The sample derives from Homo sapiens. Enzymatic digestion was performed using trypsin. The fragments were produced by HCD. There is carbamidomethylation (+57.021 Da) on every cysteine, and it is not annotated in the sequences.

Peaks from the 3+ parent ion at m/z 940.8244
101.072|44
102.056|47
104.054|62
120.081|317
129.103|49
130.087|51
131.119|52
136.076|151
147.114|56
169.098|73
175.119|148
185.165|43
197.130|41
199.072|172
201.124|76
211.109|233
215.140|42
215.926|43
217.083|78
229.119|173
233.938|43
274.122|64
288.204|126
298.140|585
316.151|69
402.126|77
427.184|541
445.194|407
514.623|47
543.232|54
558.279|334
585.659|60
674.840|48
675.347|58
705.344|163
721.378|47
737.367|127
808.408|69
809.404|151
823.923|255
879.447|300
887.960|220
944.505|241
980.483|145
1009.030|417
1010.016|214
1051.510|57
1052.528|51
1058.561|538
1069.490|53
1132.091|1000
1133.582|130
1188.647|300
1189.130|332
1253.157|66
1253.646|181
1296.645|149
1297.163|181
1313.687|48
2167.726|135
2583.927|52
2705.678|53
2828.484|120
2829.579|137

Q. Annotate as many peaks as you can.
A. 175.119 -> y1, 288.204 -> y2, 1058.561 -> y8, 823.923 -> y14^2, 887.960 -> y15^2, 944.505 -> y16^2, 1009.030 -> y17^2, 1132.091 -> y19^2, 1253.157 -> y21^2, 229.119 -> b2, 316.151 -> b3, 445.194 -> b4, 558.279 -> b5, 705.344 -> b6, 879.447 -> y15-NH3^2, 211.109 -> b2-H2O, 298.140 -> b3-H2O, 427.184 -> b4-H2O, 102.056 -> a1, 201.124 -> a2, 199.072 -> SE-H2O internal, 217.083 -> SE internal, 101.072 -> immonium Q, 120.081 -> immonium F

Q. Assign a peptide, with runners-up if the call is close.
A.
#1 [Acetyl]-SVSEIFVELQGFLAAEQDIREEIR: 99%